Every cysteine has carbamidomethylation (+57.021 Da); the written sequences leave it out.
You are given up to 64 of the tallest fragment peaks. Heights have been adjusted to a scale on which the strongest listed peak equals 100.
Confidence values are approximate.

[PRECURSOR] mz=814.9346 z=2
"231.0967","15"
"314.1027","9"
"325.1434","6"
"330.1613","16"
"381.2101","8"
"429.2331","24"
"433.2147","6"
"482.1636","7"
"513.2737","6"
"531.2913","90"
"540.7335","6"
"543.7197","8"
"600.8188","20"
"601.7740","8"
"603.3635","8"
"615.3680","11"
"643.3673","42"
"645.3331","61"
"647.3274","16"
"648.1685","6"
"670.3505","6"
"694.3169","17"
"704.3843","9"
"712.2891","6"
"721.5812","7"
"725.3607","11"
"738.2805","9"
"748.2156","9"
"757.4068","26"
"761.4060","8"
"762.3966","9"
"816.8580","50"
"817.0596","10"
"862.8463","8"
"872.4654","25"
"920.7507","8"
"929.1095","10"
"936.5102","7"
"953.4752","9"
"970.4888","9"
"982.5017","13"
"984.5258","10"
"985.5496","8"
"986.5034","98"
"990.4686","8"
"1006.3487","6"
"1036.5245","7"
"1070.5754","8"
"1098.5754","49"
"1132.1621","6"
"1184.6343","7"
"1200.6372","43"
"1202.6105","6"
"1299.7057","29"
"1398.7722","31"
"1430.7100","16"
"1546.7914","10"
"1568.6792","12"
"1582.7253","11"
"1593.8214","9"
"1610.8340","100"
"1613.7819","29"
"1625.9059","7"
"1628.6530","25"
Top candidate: TEVVK[hydroxyisobutyryl]NNLNPTWK [strong, 90%]
Modified residues: hydroxyisobutyrylation on K5
Explained intensity: 51%
Cleavages seen: 7 of 12
Protein: Copine-1 (Cpne1, Q8C166)
Precursor neutral mass: 1627.855 Da
Fragment matches:
"231.0967","15" b(2)+
"314.1027","9" none
"325.1434","6" none
"330.1613","16" b(3)+
"381.2101","8" none
"429.2331","24" b(4)+
"433.2147","6" none
"482.1636","7" none
"513.2737","6" none
"531.2913","90" y(4)+
"540.7335","6" none
"543.7197","8" none
"600.8188","20" y(9)++
"601.7740","8" none
"603.3635","8" none
"615.3680","11" a(5)+
"643.3673","42" b(5)+
"645.3331","61" y(5)+
"647.3274","16" none
"648.1685","6" none
"670.3505","6" none
"694.3169","17" none
"704.3843","9" none
"712.2891","6" none
"721.5812","7" none
"725.3607","11" none
"738.2805","9" none
"748.2156","9" none
"757.4068","26" b(6)+
"761.4060","8" none
"762.3966","9" none
"816.8580","50" none
"817.0596","10" none
"862.8463","8" none
"872.4654","25" y(7)+
"920.7507","8" none
"929.1095","10" none
"936.5102","7" none
"953.4752","9" none
"970.4888","9" none
"982.5017","13" none
"984.5258","10" b(8)+
"985.5496","8" none
"986.5034","98" y(8)+
"990.4686","8" none
"1006.3487","6" none
"1036.5245","7" none
"1070.5754","8" a(9)+
"1098.5754","49" b(9)+
"1132.1621","6" none
"1184.6343","7" none
"1200.6372","43" y(9)+
"1202.6105","6" none
"1299.7057","29" y(10)+
"1398.7722","31" y(11)+
"1430.7100","16" none
"1546.7914","10" none
"1568.6792","12" none
"1582.7253","11" none
"1593.8214","9" none
"1610.8340","100" none
"1613.7819","29" none
"1625.9059","7" none
"1628.6530","25" none

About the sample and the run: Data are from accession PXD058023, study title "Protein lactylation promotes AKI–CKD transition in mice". The analysed material came from Mus musculus. Experimental condition: material: kidney. The protease used was trypsin. Acquired on timsTOF Pro. Processing: isotope clusters collapsed and converted to charge 1; other peaks left as measured.